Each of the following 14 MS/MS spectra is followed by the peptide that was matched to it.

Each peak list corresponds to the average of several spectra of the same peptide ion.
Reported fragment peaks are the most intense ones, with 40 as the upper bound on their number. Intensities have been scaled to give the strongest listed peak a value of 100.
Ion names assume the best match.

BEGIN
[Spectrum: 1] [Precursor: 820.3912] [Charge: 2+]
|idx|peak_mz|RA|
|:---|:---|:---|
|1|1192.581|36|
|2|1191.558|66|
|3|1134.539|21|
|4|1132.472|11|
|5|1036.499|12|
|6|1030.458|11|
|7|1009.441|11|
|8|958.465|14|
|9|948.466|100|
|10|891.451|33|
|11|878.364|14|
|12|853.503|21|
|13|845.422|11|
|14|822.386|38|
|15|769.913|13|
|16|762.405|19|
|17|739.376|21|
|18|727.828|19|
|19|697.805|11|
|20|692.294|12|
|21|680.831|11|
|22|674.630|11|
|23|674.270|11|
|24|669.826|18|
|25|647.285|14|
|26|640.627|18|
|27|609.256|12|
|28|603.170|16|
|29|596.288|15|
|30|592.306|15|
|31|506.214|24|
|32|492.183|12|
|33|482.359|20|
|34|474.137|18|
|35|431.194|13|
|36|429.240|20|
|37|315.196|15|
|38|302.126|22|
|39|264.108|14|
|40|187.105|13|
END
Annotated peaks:
m/z 315.196: y3+ +PAK
m/z 429.240: y5+ +GG
m/z 592.306: y6+ +Y
m/z 762.405: y8+ +AV
m/z 891.451: y9+ +E
m/z 948.466: y10+ +G
m/z 1134.539: y11+ +W
m/z 1191.558: y12+ +G
m/z 596.288: y12++
m/z 669.826: y13++ +F
m/z 187.105: b2+ +SV
m/z 302.126: b3+ +D
m/z 506.214: b5+ +FG
m/z 692.294: b6+ +W
m/z 878.364: b8+ +GE
m/z 431.194: b4-H2O+
m/z 674.270: b6-H2O+
m/z 1030.458: b10-H2O+
m/z 1192.581: y12+ M+1
What it could be:
1. SVDFGWGEAVYGGPAK - very high
Mods: none
Calculated monoisotopic mass: 1638.7678 Da
Matched intensity: 59%
Order taken from the database: S1-V2, A9-V10, P14-K16

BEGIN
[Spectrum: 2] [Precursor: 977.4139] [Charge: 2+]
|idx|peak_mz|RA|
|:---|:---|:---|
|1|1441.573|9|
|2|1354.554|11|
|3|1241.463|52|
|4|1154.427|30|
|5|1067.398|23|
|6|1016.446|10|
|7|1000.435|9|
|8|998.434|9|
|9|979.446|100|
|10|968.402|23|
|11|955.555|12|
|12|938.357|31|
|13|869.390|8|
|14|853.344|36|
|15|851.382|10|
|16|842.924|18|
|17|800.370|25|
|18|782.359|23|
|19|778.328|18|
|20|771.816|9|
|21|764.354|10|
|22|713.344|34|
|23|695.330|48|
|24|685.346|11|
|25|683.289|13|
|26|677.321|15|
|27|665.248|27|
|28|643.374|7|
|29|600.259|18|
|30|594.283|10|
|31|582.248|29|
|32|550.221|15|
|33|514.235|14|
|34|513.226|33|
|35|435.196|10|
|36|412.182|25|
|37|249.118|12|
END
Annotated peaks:
m/z 435.196: y3+ +MER
m/z 550.221: y4+ +D
m/z 665.248: y5+ +D
m/z 778.328: y6+ +L
m/z 938.357: y7+ +C[Carbamidomethyl]
m/z 1067.398: y8+ +E
m/z 1154.427: y9+ +S
m/z 1241.463: y10+ +S
m/z 1354.554: y11+ +L
m/z 1441.573: y12+ +S
m/z 771.816: y13++ +T
m/z 853.344: y14++ +Y
m/z 249.118: b2+ +TF
m/z 412.182: b3+ +Y
m/z 513.226: b4+ +T
m/z 600.259: b5+ +S
m/z 713.344: b6+ +L
m/z 800.370: b7+ +S
m/z 1016.446: b9+ +SE
m/z 582.248: b5-H2O+
m/z 695.330: b6-H2O+
m/z 782.359: b7-H2O+
m/z 869.390: b8-H2O+
m/z 998.434: b9-H2O+
m/z 685.346: a6+
m/z 968.402: precursor-H2O++
m/z 514.235: b4+ M+1
What it could be:
1. TFYTSLSSEC[Carbamidomethyl]LDDMER - very high
Mods: carbamidomethylation on C10
Calculated monoisotopic mass: 1952.8132 Da
Matched intensity: 74%
Order taken from the database: T1-F2, M14-R16

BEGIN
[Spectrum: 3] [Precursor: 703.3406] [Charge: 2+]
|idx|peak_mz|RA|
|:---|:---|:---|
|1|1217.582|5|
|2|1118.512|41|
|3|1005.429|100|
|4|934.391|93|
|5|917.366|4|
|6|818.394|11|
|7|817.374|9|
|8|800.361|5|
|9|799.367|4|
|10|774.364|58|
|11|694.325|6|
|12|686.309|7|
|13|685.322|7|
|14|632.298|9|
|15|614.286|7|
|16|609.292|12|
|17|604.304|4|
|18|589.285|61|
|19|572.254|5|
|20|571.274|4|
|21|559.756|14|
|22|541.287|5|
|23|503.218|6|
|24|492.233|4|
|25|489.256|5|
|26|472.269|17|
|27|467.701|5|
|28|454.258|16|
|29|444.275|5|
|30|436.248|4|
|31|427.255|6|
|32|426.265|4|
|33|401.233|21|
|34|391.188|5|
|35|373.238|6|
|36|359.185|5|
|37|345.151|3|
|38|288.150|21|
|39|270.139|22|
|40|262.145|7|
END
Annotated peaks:
m/z 262.145: y2+ +SR
m/z 391.188: y3+ +E
m/z 492.233: y4+ +T
m/z 589.285: y5+ +P
m/z 774.364: y7+ +AN
m/z 934.391: y8+ +C[Carbamidomethyl]
m/z 467.701: y8++
m/z 1005.429: y9+ +A
m/z 503.218: y9++
m/z 1118.512: y10+ +L
m/z 559.756: y10++
m/z 1217.582: y11+ +V
m/z 609.292: y11++
m/z 288.150: b3+ +TSV
m/z 401.233: b4+ +L
m/z 472.269: b5+ +A
m/z 632.298: b6+ +C[Carbamidomethyl]
m/z 817.374: b8+ +AN
m/z 571.274: y5-H2O+
m/z 572.254: y5-NH3+
m/z 686.309: y6-NH3+
m/z 917.366: y8-NH3+
m/z 270.139: b3-H2O+
m/z 454.258: b5-H2O+
m/z 614.286: b6-H2O+
m/z 685.322: b7-H2O+
m/z 799.367: b8-H2O+
m/z 373.238: a4+
m/z 444.275: a5+
m/z 604.304: a6+
m/z 694.325: precursor-H2O++
m/z 345.151: internal-LAC[Carbamidomethyl]
What it could be:
1. TSVLAC[Carbamidomethyl]ANPTESR - very high
Mods: carbamidomethylation on C6
Calculated monoisotopic mass: 1404.6667 Da
Matched intensity: 93%
Order taken from the database: T1-S2, A7-N8, S12-R13

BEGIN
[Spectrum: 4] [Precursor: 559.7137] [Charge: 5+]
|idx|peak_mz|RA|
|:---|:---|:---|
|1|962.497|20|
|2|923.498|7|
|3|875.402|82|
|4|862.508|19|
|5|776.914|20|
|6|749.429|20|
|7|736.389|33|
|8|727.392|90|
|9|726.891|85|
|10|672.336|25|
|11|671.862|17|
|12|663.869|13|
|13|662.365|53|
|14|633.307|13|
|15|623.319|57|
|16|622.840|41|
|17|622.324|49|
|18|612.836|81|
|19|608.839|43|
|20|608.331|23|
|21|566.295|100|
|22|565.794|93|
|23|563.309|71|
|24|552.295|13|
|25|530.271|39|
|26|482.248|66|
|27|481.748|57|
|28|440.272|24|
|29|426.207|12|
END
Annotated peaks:
m/z 440.272: y8++
m/z 563.309: y10++ +MD
m/z 612.836: y11++ +V
m/z 662.365: y12++ +V
m/z 726.891: y13++ +E
m/z 623.319: b5+
m/z 962.497: b8+ +PEL
m/z 481.748: b8++
m/z 530.271: b9++ +P
m/z 565.794: b10++ +A
m/z 622.324: b11++ +L
m/z 671.862: b12++ +V
m/z 736.389: b13++ +E
m/z 749.429: y7-NH3+
m/z 862.508: y8-NH3+
m/z 727.392: b13-H2O++
m/z 776.914: b14-H2O++
m/z 482.248: b8++ M+1
m/z 566.295: b10++ M+1
What it could be:
1. RVETHPELPALVEVVMDLGRPPLAR - high
Mods: none
Calculated monoisotopic mass: 2793.5324 Da
Matched intensity: 78%
Order taken from the database: R1-H5, P6-L8, M16-D17, L18-R25

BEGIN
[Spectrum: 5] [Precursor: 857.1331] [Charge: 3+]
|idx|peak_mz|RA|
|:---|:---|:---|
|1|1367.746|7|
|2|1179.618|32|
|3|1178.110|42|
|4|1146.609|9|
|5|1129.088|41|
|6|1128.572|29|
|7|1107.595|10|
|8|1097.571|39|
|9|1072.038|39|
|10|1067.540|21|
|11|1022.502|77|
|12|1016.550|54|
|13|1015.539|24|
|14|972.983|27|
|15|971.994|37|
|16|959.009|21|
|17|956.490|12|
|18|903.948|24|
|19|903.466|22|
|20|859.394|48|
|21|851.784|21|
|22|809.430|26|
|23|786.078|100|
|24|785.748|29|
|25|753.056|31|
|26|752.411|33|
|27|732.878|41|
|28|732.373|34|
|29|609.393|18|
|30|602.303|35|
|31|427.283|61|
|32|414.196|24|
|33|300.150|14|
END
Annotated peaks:
m/z 602.303: y10++
m/z 732.373: y12++ +FL
m/z 903.466: y15++ +QVD
m/z 971.994: y16++ +H
m/z 1022.502: y17++ +T
m/z 1072.038: y18++ +V
m/z 1128.572: y19++ +L
m/z 1178.110: y20++ +V
m/z 785.748: y20+++
m/z 427.283: b4+
m/z 752.411: b13++
m/z 809.430: b14++ +N
m/z 959.009: b17++ +ADI
m/z 1015.539: b18++ +I
m/z 1146.609: b20++ +YV
m/z 609.393: b6-H2O+
m/z 300.150: internal-ADI
m/z 414.196: internal-NADI
m/z 732.878: y12++ M+1
m/z 1129.088: y19++ M+1
What it could be:
1. TIVLVTHQVDFLHNADIIYVMK - very high
Mods: none
Calculated monoisotopic mass: 2568.3774 Da
Matched intensity: 61%
Order taken from the database: T1-I2, Q8-D10, F11-L12, A15-I17, Y19-V20, M21-K22

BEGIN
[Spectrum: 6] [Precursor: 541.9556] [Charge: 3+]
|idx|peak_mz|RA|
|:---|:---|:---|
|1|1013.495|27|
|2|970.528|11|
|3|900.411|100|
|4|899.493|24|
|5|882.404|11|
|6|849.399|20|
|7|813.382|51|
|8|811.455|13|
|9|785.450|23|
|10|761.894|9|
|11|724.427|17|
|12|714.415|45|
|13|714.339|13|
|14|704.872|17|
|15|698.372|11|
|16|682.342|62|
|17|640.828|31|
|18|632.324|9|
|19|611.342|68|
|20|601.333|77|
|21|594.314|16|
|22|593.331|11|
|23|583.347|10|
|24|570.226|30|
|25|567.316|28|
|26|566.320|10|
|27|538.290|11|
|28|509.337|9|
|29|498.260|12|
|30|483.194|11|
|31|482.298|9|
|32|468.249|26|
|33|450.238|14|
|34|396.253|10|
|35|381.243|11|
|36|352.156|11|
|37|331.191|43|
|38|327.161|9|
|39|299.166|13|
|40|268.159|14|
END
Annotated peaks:
m/z 331.191: y3+ +PSK
m/z 468.249: y4+ +H
m/z 567.316: y5+ +V
m/z 682.342: y6+ +D
m/z 813.382: y7+ +M
m/z 900.411: y8+ +S
m/z 1013.495: y9+ +L
m/z 640.828: y12++ +PGI
m/z 704.872: y13++ +K
m/z 761.894: y14++ +N
m/z 498.260: b5+
m/z 611.342: b6+ +I
m/z 724.427: b7+ +L
m/z 811.455: b8+ +S
m/z 450.238: y4-H2O+
m/z 882.404: y8-H2O+
m/z 327.161: b3-NH3+
m/z 593.331: b6-H2O+
m/z 594.314: b6-NH3+
m/z 583.347: a6+
m/z 268.159: internal-PGI
m/z 352.156: internal-DVH
m/z 381.243: internal-PGIL
m/z 396.253: internal-KPGI
m/z 483.194: internal-MDVH
What it could be:
1. TNKPGILSMDVHPSK - very high
Mods: none
Calculated monoisotopic mass: 1622.8450 Da
Matched intensity: 67%
Order taken from the database: P4-G5, P13-K15

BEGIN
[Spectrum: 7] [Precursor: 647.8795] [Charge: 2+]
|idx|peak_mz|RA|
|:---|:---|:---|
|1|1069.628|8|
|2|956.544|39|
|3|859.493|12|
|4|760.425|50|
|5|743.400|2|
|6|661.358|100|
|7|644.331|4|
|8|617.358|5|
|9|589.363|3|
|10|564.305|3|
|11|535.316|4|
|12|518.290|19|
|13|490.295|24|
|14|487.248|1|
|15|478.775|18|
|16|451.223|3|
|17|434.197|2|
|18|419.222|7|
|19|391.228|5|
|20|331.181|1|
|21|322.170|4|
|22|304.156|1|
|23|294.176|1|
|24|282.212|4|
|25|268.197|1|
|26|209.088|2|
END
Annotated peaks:
m/z 304.156: y2+ +ER
m/z 451.223: y3+ +F
m/z 564.305: y4+ +L
m/z 661.358: y5+ +P
m/z 331.181: y5++
m/z 760.425: y6+ +V
m/z 859.493: y7+ +V
m/z 956.544: y8+ +P
m/z 478.775: y8++
m/z 1069.628: y9+ +L
m/z 535.316: b5+
m/z 434.197: y3-NH3+
m/z 644.331: y5-NH3+
m/z 743.400: y6-NH3+
m/z 209.088: b2-NH3+
m/z 322.170: b3-NH3+
m/z 419.222: b4-NH3+
m/z 518.290: b5-NH3+
m/z 617.358: b6-NH3+
m/z 487.248: internal-PLFE
What it could be:
1. QPLPVVPLFER - very high
Mods: none
Calculated monoisotopic mass: 1293.7445 Da
Matched intensity: 88%
Source protein: Phosphoenolpyruvate carboxylase 1 (PEP1, P04711)
Order taken from the database: Q1-P2, E10-R11

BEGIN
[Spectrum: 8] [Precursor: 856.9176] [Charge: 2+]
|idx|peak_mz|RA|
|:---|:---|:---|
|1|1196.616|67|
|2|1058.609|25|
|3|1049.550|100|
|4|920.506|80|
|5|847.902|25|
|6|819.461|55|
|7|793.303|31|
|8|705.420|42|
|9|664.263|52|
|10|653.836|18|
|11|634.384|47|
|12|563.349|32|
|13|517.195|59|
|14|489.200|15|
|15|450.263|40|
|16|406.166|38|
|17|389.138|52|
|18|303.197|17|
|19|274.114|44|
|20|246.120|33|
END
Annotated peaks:
m/z 303.197: y3+ +GVK
m/z 450.263: y4+ +F
m/z 563.349: y5+ +L
m/z 634.384: y6+ +A
m/z 705.420: y7+ +A
m/z 819.461: y8+ +N
m/z 920.506: y9+ +T
m/z 1049.550: y10+ +E
m/z 1196.616: y11+ +F
m/z 274.114: b2+ +SW
m/z 389.138: b3+ +D
m/z 517.195: b4+ +Q
m/z 664.263: b5+ +F
m/z 793.303: b6+ +E
m/z 653.836: y12-H2O++
m/z 246.120: a2+
m/z 489.200: a4+
m/z 847.902: precursor-H2O++
What it could be:
1. SWDQFETNAALFGVK - very high
Mods: none
Calculated monoisotopic mass: 1711.8206 Da
Matched intensity: 93%
Order taken from the database: S1-W2, G13-K15

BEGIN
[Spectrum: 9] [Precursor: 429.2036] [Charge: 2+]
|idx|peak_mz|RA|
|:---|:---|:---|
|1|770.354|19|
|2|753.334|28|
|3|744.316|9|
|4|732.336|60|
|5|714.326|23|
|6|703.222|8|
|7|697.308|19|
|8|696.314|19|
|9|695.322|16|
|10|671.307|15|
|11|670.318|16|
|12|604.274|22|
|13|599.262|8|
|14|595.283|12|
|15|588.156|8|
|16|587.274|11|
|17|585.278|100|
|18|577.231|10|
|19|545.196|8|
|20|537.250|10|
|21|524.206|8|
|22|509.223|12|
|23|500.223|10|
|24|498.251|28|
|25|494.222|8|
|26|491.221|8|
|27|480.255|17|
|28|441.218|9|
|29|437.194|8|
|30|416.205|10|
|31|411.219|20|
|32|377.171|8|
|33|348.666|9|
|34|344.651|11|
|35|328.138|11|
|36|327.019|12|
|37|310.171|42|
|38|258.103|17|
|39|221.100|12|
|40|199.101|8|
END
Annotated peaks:
m/z 310.171: y2+ +YK
m/z 411.219: y3+ +T
m/z 498.251: y4+ +S
m/z 585.278: y5+ +S
m/z 770.354: y7+ +GQ
m/z 695.322: y6-H2O+
m/z 696.314: y6-NH3+
m/z 753.334: y7-NH3+
m/z 377.171: y7-NH3++
What it could be:
1. SGQSSTYK - very high
Mods: none
Calculated monoisotopic mass: 856.3927 Da
Matched intensity: 41%
Order taken from the database: G2-Q3, Y7-K8

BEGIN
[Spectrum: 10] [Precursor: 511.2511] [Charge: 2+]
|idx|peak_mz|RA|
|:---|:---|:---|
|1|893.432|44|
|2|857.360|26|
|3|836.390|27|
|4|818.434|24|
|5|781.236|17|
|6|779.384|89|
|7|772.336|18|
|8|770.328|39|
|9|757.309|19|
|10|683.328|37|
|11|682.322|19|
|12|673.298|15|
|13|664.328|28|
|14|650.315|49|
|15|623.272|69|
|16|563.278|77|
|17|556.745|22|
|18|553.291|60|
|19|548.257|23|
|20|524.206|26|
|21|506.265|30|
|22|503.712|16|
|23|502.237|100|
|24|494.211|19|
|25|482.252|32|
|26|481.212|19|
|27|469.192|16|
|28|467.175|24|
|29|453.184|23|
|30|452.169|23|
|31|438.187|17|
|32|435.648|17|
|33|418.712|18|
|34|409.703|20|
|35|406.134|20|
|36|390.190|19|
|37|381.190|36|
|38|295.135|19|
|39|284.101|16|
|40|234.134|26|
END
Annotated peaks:
m/z 234.134: y2+ +SK
m/z 482.252: y4+ +TF
m/z 553.291: y5+ +A
m/z 682.322: y6+ +E
m/z 779.384: y7+ +P
m/z 390.190: y7++
m/z 836.390: y8+ +G
m/z 418.712: y8++
m/z 893.432: y9+ +G
m/z 469.192: b5+
m/z 664.328: y6-H2O+
m/z 381.190: y7-H2O++
m/z 818.434: y8-H2O+
m/z 409.703: y8-H2O++
m/z 452.169: b5-NH3+
m/z 623.272: b7-H2O+
m/z 770.328: b8-H2O+
m/z 857.360: b9-H2O+
m/z 502.237: precursor-H2O++
What it could be:
1. QGGPEATFSK - very high
Mods: none
Calculated monoisotopic mass: 1020.4876 Da
Matched intensity: 58%
Order taken from the database: T7-F8, S9-K10

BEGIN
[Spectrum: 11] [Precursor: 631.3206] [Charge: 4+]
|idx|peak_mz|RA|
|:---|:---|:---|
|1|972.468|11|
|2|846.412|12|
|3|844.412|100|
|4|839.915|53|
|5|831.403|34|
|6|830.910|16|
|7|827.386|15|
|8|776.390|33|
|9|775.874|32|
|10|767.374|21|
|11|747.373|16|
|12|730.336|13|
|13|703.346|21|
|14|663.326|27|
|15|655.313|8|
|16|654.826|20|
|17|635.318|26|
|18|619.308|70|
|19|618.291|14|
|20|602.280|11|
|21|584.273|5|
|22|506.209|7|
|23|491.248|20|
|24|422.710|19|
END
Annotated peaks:
m/z 491.248: y4+
m/z 619.308: y5+ +Q
m/z 747.373: y6+ +Q
m/z 844.412: y7+ +P
m/z 422.710: y7++
m/z 972.468: y8+ +Q
m/z 635.318: b5+
m/z 663.326: b11++
m/z 775.874: b13++ +PQ
m/z 839.915: b14++ +Q
m/z 602.280: y5-NH3+
m/z 730.336: y6-NH3+
m/z 827.386: y7-NH3+
m/z 618.291: b5-NH3+
m/z 654.826: b11-NH3++
m/z 703.346: b12-NH3++
m/z 767.374: b13-NH3++
m/z 830.910: b14-H2O++
m/z 831.403: b14-NH3++
What it could be:
1. QQHQLPQLSHQPQQPQQQSTR - high
Mods: none
Calculated monoisotopic mass: 2521.2534 Da
Matched intensity: 89%
Order taken from the database: Q1-L5, P6-Q11, P12-Q13, Q18-R21

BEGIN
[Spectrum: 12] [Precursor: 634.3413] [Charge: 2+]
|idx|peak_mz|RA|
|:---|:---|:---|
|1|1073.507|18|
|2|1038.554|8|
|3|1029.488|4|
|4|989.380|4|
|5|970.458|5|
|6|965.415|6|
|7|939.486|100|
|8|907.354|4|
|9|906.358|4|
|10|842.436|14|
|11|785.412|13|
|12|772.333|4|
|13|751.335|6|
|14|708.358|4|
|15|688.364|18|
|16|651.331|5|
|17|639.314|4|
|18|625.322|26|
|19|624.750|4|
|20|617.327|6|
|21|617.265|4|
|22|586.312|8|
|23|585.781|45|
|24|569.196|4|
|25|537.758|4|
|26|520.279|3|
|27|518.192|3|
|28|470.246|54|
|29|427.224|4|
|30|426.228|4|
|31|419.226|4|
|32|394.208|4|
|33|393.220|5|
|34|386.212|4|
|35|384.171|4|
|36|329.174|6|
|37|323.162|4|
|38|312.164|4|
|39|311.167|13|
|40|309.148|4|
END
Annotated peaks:
m/z 617.327: y7+
m/z 688.364: y8+ +A
m/z 785.412: y9+ +P
m/z 842.436: y10+ +G
m/z 939.486: y11+ +P
m/z 470.246: y11++
m/z 1038.554: y12+ +V
m/z 329.174: b3+ +QTV
m/z 426.228: b4+ +P
m/z 651.331: b7+ +GPA
m/z 708.358: b8+ +G
m/z 311.167: b3-H2O+
m/z 625.322: precursor-H2O++
m/z 323.162: internal-PGPA
What it could be:
1. QTVPGPAGGASAVR - very high
Mods: none
Calculated monoisotopic mass: 1266.6680 Da
Matched intensity: 62%
Order taken from the database: Q1-T2, G9-R14

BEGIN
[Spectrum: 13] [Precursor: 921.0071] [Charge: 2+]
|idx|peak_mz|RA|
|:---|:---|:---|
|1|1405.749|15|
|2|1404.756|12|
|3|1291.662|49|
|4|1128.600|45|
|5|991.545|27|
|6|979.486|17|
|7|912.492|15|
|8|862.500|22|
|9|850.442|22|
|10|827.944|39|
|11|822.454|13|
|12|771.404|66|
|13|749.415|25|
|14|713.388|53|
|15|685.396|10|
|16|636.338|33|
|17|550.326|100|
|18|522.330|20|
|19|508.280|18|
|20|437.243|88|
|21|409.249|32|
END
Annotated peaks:
m/z 508.280: y4+
m/z 636.338: y5+ +Q
m/z 749.415: y6+ +I
m/z 862.500: y7+ +L
m/z 991.545: y8+ +E
m/z 1128.600: y9+ +H
m/z 1291.662: y10+ +Y
m/z 1404.756: y11+ +I
m/z 771.404: y12++ +H
m/z 827.944: y13++ +L
m/z 437.243: b4+
m/z 550.326: b5+ +I
m/z 713.388: b6+ +Y
m/z 850.442: b7+ +H
m/z 979.486: b8+ +E
m/z 409.249: a4+
m/z 522.330: a5+
m/z 685.396: a6+
m/z 822.454: a7+
m/z 1405.749: y11+ M+1
What it could be:
1. SVLHIYHELIQYGLR - very high
Mods: none
Calculated monoisotopic mass: 1839.9996 Da
Matched intensity: 98%
Order taken from the database: S1-V2, Y12-R15

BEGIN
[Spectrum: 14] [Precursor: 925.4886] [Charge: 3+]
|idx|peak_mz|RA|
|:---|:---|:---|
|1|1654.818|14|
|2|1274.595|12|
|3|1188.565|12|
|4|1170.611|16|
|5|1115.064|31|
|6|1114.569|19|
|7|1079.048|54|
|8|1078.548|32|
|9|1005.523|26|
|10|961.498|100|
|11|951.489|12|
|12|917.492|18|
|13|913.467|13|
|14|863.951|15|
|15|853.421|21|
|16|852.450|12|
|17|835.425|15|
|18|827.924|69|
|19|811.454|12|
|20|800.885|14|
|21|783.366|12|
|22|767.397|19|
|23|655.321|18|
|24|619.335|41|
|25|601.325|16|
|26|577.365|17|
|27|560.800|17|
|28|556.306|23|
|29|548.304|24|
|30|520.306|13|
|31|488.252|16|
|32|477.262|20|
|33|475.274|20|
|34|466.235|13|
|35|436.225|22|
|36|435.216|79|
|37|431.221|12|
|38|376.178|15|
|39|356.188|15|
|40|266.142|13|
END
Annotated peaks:
m/z 783.366: y6+
m/z 1274.595: y11+
m/z 1654.818: y15+
m/z 827.924: y15++
m/z 961.498: y18++ +PVA
m/z 1078.548: y20++ +FS
m/z 1170.611: y22++ +LA
m/z 435.216: b4+
m/z 548.304: b5+ +L
m/z 619.335: b6+ +A
m/z 853.421: b8+ +FS
m/z 601.325: b6-H2O+
m/z 835.425: b8-H2O+
m/z 520.306: a5+
m/z 431.221: internal-FSPV
m/z 577.365: internal-PVAPVL
m/z 436.225: b4+ M+1
m/z 1079.048: y20++ M+1
What it could be:
1. SIYALAFSPVAPVLASGSFLEDLHNR - high
Mods: none
Calculated monoisotopic mass: 2773.4439 Da
Matched intensity: 61%
Order taken from the database: S1-A4, F7-S8, P9-A11, P12-A15, S16-L20, E21-R26

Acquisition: The sample comes from Zea mays. Fragmentation technique: CID.